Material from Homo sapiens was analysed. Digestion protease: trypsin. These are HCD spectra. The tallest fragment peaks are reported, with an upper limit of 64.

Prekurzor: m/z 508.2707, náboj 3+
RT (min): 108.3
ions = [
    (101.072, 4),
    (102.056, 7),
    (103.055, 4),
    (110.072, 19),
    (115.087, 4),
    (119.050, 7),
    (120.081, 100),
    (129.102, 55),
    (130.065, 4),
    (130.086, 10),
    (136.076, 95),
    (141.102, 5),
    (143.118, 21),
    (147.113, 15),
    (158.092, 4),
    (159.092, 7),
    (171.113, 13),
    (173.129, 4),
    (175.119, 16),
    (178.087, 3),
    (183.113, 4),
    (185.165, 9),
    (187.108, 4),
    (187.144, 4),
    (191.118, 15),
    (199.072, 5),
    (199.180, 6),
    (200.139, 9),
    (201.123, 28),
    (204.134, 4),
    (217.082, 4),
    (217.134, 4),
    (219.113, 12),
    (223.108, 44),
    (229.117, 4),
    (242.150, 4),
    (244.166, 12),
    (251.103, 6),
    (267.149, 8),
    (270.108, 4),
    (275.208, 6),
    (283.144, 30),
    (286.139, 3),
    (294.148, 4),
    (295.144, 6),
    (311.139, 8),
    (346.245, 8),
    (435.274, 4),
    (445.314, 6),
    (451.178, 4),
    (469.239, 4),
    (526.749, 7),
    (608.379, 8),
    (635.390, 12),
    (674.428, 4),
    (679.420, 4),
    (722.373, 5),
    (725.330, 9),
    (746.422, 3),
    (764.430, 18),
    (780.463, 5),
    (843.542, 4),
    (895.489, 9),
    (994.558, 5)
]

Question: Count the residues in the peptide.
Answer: Residue count: 13.

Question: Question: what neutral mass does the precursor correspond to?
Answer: That works out to 1521.790 Da: (m/z − 1.00728) × 3.

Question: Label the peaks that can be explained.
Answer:
m/z 147.11: y1+
m/z 275.21: y2+
m/z 346.25: y3+
m/z 445.31: y4+
m/z 608.38: y5+
m/z 679.42: y6+
m/z 780.46: y7+
m/z 895.49: y8+
m/z 994.56: y9+
m/z 311.14: b2+
m/z 129.10: y1-H2O+
m/z 130.09: y1-NH3+
m/z 725.33: b6-H2O+
m/z 283.14: a2+
m/z 143.12: internal-AV-CO
m/z 171.11: internal-AV
m/z 191.12: internal-FA-CO
m/z 199.07: internal-DT-H2O
m/z 200.14: internal-AK
m/z 217.08: internal-DT
m/z 219.11: internal-FA
m/z 267.15: internal-FF-CO
m/z 286.14: internal-AVD
m/z 295.14: internal-FF
m/z 120.08: immonium F
m/z 136.08: immonium Y

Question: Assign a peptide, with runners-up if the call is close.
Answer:
1. YFFAVDTAYVAKK: 0.99

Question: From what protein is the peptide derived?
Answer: Protein YIF1A (YIF1A, O95070), residues 93 to 105.

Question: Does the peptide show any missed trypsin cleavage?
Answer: 1 found, after K12.

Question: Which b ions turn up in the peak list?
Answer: b2.